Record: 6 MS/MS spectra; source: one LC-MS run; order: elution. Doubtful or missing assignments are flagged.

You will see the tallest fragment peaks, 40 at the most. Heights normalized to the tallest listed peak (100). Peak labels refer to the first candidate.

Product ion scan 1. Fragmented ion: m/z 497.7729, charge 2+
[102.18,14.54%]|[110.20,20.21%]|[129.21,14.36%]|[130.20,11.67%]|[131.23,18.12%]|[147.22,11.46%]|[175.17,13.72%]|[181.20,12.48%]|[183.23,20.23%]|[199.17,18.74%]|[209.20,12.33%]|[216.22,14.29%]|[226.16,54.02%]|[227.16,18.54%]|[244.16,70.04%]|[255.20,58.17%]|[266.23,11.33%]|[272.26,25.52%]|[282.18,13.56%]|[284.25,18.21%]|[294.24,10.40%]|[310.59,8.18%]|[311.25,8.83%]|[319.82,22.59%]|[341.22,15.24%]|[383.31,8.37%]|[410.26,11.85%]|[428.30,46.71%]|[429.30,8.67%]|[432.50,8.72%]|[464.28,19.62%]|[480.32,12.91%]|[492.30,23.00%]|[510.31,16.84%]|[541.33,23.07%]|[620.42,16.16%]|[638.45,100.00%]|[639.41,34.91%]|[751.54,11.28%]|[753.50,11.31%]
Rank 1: unassigned
Observed mass: 993.531 Da

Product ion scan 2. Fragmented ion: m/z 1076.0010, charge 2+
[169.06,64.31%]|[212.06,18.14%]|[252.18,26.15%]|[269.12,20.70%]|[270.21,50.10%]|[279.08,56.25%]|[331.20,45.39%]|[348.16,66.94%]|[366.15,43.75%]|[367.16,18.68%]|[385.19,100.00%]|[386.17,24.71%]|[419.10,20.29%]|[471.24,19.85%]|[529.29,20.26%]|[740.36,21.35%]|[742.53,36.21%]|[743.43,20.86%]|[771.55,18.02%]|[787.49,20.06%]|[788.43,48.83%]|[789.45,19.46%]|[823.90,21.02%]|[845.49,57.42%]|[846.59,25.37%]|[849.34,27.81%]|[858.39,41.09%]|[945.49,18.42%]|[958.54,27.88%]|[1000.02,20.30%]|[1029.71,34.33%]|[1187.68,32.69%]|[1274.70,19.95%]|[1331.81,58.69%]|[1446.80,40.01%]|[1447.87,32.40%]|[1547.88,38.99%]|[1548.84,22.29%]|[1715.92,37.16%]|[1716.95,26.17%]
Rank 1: no reliable match
Observed mass: 2149.987 Da

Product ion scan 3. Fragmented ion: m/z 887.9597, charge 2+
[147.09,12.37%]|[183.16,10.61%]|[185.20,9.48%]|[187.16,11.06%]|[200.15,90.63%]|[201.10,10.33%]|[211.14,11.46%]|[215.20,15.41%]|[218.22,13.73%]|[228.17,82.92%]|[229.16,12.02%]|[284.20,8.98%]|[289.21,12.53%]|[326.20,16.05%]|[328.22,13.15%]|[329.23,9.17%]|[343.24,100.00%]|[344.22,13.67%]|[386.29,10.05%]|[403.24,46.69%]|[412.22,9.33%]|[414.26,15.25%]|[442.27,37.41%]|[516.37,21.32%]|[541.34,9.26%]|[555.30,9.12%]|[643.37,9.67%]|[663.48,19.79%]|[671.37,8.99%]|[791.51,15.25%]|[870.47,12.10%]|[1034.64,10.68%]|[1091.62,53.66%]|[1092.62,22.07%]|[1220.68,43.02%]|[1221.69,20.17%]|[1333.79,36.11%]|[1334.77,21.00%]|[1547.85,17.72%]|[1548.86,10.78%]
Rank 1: unassigned
Observed mass: 1773.905 Da

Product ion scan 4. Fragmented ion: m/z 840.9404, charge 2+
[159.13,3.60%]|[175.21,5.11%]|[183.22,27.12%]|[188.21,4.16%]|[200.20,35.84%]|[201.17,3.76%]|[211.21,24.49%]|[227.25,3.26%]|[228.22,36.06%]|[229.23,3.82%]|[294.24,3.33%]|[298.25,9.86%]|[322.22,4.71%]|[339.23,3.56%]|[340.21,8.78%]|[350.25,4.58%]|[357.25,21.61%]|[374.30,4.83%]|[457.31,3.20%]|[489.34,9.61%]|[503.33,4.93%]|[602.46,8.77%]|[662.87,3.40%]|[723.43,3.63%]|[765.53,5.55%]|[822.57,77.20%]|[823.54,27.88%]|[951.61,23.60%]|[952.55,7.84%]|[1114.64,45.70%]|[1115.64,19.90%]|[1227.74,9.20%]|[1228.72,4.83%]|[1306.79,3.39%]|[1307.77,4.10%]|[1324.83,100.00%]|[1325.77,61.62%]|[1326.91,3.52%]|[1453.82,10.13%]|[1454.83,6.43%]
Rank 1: no reliable match
Observed mass: 1679.866 Da

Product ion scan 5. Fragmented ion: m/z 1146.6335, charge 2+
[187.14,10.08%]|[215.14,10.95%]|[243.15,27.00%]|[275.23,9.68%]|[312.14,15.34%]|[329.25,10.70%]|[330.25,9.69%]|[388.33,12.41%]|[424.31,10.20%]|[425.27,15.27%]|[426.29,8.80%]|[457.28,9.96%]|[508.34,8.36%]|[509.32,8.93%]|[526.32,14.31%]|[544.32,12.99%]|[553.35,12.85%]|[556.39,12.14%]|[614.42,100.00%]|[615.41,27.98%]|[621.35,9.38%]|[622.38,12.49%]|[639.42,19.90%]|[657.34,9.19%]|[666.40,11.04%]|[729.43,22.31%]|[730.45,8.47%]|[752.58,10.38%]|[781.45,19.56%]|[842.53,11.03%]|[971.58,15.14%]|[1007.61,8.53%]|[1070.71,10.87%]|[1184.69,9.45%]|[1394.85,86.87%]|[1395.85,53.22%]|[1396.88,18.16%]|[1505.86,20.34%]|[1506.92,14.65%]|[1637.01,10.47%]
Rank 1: no peptide assigned
Observed mass: 2291.252 Da

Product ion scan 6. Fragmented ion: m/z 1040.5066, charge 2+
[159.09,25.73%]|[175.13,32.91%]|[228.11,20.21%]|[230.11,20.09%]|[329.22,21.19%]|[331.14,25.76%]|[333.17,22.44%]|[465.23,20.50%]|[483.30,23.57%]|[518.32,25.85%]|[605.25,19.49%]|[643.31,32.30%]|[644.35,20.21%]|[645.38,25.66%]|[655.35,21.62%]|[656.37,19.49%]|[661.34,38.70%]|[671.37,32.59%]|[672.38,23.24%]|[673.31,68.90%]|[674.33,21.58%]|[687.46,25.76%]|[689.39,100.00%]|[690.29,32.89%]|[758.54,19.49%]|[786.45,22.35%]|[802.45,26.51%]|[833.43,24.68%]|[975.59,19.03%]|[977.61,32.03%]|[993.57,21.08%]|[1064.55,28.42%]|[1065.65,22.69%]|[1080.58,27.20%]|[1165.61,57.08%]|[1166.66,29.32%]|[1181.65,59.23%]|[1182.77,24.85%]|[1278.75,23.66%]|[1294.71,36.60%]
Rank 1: unassigned
Observed mass: 2078.999 Da

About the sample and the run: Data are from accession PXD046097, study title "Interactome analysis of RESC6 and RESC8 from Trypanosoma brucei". Sample origin: Trypanosoma brucei. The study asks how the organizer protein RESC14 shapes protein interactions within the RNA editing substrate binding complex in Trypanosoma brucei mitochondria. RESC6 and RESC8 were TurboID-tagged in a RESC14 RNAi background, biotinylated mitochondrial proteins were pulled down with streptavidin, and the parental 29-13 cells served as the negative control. Biotin labelling (100 µM, 20 min), mitochondrial isolation, streptavidin bead pulldown, SDS-aided on-bead precipitation and trypsin digestion; nano-LC on a 65 cm CSH C18 column, Orbitrap Fusion Lumos, DDA with HCD and ion trap MS2. Recorded for this sample: strain: procyclic form 29-13; material: mitochondrial extract; extract: streptavidin pulldown of biotinylated proteins; genotype: parental (no TurboID). Digestion enzyme: trypsin. For these measurements the instrument was Orbitrap Fusion Lumos and fragmentation was done by HCD. Fragments were measured at unit resolution, so match them within 0.5 m/z.